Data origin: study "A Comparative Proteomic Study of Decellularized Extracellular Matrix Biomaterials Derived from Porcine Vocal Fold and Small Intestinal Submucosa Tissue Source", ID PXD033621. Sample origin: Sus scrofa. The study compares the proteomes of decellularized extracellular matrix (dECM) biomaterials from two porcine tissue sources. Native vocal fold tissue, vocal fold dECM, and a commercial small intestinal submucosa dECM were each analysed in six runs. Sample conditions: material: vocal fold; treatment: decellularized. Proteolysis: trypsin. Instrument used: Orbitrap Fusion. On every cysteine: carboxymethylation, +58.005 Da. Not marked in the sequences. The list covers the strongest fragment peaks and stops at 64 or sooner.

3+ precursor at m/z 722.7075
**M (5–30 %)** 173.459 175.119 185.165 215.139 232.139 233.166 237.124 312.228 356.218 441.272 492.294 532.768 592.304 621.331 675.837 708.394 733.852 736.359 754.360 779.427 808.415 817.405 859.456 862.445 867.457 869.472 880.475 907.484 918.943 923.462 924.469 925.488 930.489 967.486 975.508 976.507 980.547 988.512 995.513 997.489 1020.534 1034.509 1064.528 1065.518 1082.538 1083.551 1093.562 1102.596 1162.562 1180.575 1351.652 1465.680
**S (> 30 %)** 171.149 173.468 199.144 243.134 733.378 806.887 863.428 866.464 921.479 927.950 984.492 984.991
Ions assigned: 175.119 is y1, 232.139 is y2, 492.294 is y4, 621.331 is y5, 736.359 is y6, 921.479 is y8, 1020.534 is y9, 675.837 is y12^2, 1465.680 is y13, 806.887 is y14^2, 863.428 is y15^2, 927.950 is y16^2, 984.492 is y17^2, 199.144 is b2, 312.228 is b3, 441.272 is b4, 918.943 is y16-H2O^2, 171.149 is a2, 1083.551 is p^2, 215.139 is int(IE-CO), 243.134 is int(IE), 356.218 is int(IEL), 984.991 is y17^2+i
Best candidate: VVIELFDSDQVGKDEFLGR
How sure: almost certain, 99%
Modifications: none
Elemental formula: C97H152N24O32
Bonds covered: 13 of 18
Neutral mass: 2165.101 Da